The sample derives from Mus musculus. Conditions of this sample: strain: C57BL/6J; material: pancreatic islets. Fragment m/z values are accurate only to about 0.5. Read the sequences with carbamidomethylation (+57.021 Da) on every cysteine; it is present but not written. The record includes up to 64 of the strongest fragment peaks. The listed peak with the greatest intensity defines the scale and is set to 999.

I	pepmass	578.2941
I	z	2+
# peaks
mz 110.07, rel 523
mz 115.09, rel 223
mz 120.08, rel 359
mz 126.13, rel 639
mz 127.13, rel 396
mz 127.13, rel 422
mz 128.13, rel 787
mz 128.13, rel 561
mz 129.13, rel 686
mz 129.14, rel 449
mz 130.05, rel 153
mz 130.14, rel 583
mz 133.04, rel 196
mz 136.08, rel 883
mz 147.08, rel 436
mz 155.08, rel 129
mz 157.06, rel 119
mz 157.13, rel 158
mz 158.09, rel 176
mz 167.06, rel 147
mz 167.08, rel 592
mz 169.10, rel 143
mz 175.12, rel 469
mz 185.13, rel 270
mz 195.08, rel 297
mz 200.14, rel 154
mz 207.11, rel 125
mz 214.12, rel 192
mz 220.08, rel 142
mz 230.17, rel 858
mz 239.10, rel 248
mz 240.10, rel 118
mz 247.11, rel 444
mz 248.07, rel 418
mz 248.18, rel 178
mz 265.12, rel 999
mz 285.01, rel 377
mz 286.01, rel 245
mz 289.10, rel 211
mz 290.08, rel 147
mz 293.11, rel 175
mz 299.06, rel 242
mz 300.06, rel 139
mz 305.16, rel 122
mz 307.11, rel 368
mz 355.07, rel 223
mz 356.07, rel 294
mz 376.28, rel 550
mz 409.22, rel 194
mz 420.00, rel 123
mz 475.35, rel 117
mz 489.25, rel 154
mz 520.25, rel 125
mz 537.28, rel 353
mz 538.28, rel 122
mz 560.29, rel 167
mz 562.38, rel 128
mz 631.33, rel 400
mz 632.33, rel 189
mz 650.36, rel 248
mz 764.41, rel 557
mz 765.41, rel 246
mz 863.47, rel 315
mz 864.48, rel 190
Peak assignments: no ion series assigned
Possible identities: no confident match
Neutral mass: 1154.574 Da